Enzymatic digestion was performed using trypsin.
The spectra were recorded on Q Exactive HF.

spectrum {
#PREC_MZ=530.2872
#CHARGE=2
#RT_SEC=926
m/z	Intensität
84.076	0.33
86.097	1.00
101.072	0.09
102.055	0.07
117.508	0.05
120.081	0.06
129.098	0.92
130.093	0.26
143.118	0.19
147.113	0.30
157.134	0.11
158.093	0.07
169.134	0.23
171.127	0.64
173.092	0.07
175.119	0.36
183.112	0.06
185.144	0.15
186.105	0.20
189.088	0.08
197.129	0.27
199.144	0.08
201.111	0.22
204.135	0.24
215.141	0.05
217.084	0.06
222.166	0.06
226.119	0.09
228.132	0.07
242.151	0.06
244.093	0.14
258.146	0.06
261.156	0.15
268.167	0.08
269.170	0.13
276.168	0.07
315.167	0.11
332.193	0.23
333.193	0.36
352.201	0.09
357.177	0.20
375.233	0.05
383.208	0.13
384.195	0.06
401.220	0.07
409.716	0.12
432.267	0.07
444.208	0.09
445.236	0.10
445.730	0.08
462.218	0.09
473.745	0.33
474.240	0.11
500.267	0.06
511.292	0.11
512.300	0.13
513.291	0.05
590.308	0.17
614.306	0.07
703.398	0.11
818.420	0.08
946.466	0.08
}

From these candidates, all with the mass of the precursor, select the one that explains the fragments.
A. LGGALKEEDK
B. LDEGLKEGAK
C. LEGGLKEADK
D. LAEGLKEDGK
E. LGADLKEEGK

Option E: LGADLKEEGK.

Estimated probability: 99%
Peak annotations: 147.113 y1, 204.135 y2, 462.218 y4, 590.308 y5, 703.398 y6, 352.201 y6(2+), 818.420 y7, 409.716 y7(2+), 445.236 y8(2+), 946.466 y9, 473.745 y9(2+), 242.151 b3, 357.177 b4, 315.167 y3-H2O, 444.208 y4-H2O, 143.118 a2, 244.093 internal GAD, 500.267 internal LKEE, 86.097 immonium L/I, 102.055 immonium E